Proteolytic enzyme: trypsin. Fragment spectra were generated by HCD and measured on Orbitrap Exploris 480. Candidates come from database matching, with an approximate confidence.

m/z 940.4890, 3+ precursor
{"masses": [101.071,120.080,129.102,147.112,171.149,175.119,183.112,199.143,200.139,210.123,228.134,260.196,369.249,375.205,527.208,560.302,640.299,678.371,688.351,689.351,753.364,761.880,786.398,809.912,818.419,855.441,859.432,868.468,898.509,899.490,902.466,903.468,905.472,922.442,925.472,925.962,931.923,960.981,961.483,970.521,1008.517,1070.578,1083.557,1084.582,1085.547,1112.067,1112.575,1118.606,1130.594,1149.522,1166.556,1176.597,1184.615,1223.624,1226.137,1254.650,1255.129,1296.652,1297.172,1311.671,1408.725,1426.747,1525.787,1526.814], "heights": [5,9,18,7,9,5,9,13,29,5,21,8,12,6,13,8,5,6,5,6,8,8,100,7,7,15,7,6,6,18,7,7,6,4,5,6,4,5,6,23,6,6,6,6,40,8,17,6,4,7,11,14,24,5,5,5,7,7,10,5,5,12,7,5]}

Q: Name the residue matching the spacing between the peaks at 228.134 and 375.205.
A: The step is 147.071; phenylalanine (F) has residue mass 147.068 and matches it.

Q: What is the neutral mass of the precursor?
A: Applying (m/z − 1.00728) × 3 yields 2818.445 Da.

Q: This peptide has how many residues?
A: It has 25 residues.

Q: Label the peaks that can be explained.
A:
m/z 101.071: a1
m/z 120.080: imm(F)
m/z 129.102: y1-H2O
m/z 147.112: y1
m/z 200.139: a2
m/z 210.123: b2-H2O
m/z 228.134: b2
m/z 260.196: y2
m/z 375.205: b3
m/z 527.208: internal-PEGQD
m/z 560.302: y5
m/z 688.351: b12-H2O^2
m/z 689.351: b6
m/z 753.364: b13-NH3^2
m/z 761.880: b13^2
m/z 786.398: y7
m/z 809.912: b14-NH3^2
m/z 818.419: b14^2
m/z 859.432: b15-NH3^2
m/z 899.490: y8
m/z 925.472: b16^2
m/z 960.981: b17^2
m/z 961.483: b17^2 isotope
m/z 970.521: y9
m/z 1008.517: b18-H2O^2
m/z 1085.547: y10
m/z 1130.594: b20^2
m/z 1149.522: b10-NH3
m/z 1166.556: b10
m/z 1184.615: y11
m/z 1296.652: y23^2
m/z 1408.725: y13-H2O
m/z 1426.747: y13
m/z 1525.787: y14

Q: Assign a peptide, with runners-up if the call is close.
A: QVFADKGEQYKVELVDAIPEGQDLK
Match probability: 99%